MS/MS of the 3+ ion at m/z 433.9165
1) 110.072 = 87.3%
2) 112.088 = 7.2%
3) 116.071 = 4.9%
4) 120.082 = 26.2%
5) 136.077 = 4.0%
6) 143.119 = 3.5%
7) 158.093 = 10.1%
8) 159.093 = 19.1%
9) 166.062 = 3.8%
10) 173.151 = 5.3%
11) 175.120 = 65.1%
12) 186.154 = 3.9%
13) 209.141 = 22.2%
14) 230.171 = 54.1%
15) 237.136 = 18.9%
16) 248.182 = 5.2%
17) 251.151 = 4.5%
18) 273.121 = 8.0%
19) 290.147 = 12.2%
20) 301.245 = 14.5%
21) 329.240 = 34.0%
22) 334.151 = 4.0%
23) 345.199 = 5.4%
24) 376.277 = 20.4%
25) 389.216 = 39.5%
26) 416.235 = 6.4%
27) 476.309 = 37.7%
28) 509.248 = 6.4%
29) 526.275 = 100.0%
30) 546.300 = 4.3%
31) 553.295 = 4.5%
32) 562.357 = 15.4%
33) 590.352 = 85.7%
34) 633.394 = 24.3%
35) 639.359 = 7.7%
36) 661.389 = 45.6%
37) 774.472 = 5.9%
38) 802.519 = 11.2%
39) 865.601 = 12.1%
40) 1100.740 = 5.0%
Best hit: [TMT6plex]-VFNAIHVDR
Est. probability: 99%
Modifications: a TMT 6/10/11-plex tag on the N-terminus
Formula: C56[13C]4H95N16[15N]O15
Precursor mass error: -1.6 ppm
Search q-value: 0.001
Protein: Thiol:disulfide interchange protein (H16_A0161, Q0KFA8)
Species: Cupriavidus necator
Residues the ladder does not order: none
Peak assignments: 110.072 -> H immonium; 112.088 -> R-NH3 immonium; 120.082 -> F immonium; 158.093 -> y1-NH3+; 175.120 -> y1+; 209.141 -> int HV-CO; 230.171 -> whole tag; 237.136 -> int HV; 251.151 -> int IH; 273.121 -> y2-NH3+; 290.147 -> y2+; 301.245 -> a1+; 329.240 -> b1+; 389.216 -> y3+; 476.309 -> b2+; 509.248 -> y4-NH3+; 526.275 -> y4+; 562.357 -> a3+; 590.352 -> b3+; 633.394 -> a4+; 639.359 -> y5+; 661.389 -> b4+; 774.472 -> b5+

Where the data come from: The sample analysed here came from Cupriavidus necator H16. Sample details: strain: H16; material: cells. Digestion enzyme: trypsin. The instrument was Q Exactive. Note that fragments of known charge are reported as if singly charged.